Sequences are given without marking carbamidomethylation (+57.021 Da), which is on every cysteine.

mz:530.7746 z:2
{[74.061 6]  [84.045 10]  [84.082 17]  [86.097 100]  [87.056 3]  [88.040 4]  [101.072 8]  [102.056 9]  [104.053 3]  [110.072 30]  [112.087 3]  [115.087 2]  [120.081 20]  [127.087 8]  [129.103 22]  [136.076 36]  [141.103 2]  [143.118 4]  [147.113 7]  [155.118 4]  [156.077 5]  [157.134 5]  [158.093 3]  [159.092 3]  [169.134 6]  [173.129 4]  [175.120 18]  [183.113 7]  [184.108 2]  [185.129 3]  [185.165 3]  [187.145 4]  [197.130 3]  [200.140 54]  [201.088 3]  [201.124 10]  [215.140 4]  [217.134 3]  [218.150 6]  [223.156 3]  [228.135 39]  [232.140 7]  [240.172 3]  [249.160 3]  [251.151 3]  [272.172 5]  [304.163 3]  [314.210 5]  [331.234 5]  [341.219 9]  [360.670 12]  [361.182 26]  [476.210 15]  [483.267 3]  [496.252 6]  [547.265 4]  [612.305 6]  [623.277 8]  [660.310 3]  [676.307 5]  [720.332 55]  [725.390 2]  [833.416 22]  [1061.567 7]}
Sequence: NILPFN[Deamidated]EGR (prob. 99%)
Elemental formula: C47H73N13O15 | Calculated mass: 1059.5349 Da | Intensity explained: 59% | Backbone bonds with an ion: 7 of 8 | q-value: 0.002 | Residues the ladder does not order: N1-I2
Explained peaks:
{[74.061 6](?)  [84.045 10](immonium E-H2O)  [84.082 17](?)  [86.097 100](immonium L/I)  [87.056 3](a(1))  [88.040 4](?)  [101.072 8](?)  [102.056 9](immonium E)  [104.053 3](?)  [110.072 30](?)  [112.087 3](immonium R-NH3)  [115.087 2](?)  [120.081 20](immonium F)  [127.087 8](?)  [129.103 22](?)  [136.076 36](?)  [141.103 2](?)  [143.118 4](?)  [147.113 7](?)  [155.118 4](?)  [156.077 5](?)  [157.134 5](?)  [158.093 3](y(1)-NH3)  [159.092 3](?)  [169.134 6](?)  [173.129 4](?)  [175.120 18](y(1))  [183.113 7](?)  [184.108 2](?)  [185.129 3](?)  [185.165 3](?)  [187.145 4](?)  [197.130 3](?)  [200.140 54](a(2))  [201.088 3](?)  [201.124 10](?)  [215.140 4](?)  [217.134 3](?)  [218.150 6](?)  [223.156 3](?)  [228.135 39](b(2))  [232.140 7](y(2))  [240.172 3](?)  [249.160 3](?)  [251.151 3](?)  [272.172 5](?)  [304.163 3](?)  [314.210 5](?)  [331.234 5](?)  [341.219 9](b(3))  [360.670 12](y(6)++)  [361.182 26](y(3))  [476.210 15](y(4))  [483.267 3](?)  [496.252 6](?)  [547.265 4](?)  [612.305 6](?)  [623.277 8](y(5))  [660.310 3](?)  [676.307 5](?)  [720.332 55](y(6))  [725.390 2](?)  [833.416 22](y(7))  [1061.567 7](?)}

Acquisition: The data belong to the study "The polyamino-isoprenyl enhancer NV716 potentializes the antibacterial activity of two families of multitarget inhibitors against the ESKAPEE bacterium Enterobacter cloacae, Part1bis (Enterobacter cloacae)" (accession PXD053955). This one is from Enterobacter cloacae. Sample details: strain: ATCC 23355; material: cell lysate; extract: streptavidin enrichment of click-labelled proteins. Protein digestion was performed with trypsin. The data come from Q Exactive Plus. The peak lists were processed by MaxQuant, which moves fragments of known charge to their 1+ m/z.